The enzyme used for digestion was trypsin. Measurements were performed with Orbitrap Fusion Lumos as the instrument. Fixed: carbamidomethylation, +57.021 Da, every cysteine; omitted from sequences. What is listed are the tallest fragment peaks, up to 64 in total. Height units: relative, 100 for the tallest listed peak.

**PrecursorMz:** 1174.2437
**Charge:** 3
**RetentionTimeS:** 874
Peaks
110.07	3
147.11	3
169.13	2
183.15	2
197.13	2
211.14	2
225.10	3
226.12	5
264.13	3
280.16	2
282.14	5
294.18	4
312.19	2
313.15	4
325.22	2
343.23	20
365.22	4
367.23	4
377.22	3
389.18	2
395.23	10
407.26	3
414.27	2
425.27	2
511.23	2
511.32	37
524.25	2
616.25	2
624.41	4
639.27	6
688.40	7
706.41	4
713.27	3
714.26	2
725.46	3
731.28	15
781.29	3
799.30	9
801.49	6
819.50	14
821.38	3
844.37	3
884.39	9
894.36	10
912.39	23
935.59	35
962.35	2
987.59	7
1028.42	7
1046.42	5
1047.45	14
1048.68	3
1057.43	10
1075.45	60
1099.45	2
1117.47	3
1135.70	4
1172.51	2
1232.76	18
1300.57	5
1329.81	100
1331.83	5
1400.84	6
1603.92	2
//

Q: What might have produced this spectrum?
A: HSLGEDCIYPQSSESDISDAPPSLPLTIPAPVK
Confidence: almost certain

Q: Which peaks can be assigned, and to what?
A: 110.07 imm(H); 147.11 y_1; 169.13 internal PV-CO; 183.15 internal LP-CO; 197.13 internal PV; 211.14 internal LP; 225.10 b_2; 226.12 internal PQ; 264.13 internal PPS-H2O; 282.14 internal PPS; 294.18 internal PLT-H2O; 312.19 internal PLT; 313.15 internal PQS; 325.22 y_3-H2O; 343.23 y_3; 365.22 internal PAPV; 389.18 internal YPQ; 395.23 internal PPSL; 414.27 y_4; 425.27 internal LPLT; 511.32 y_5; 524.25 b_5; 616.25 internal PQSSES; 624.41 y_6; 639.27 b_6; 725.46 y_7; 781.29 b_7-H2O; 799.30 b_7; 884.39 a_8; 894.36 b_8-H2O; 912.39 b_8; 935.59 y_9; 1047.45 a_9; 1048.68 y_10; 1057.43 b_9-H2O; 1075.45 b_9; 1135.70 y_11; 1172.51 b_10; 1232.76 y_12; 1300.57 b_11; 1329.81 y_13; 1400.84 y_14

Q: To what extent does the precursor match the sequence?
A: The calculated m/z comes out at 1174.2433, for an error of +0.4 ppm.

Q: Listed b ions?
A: b2, b5, b6, b7, b8, b9, b10 and b11.

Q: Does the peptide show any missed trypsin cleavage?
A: It has none.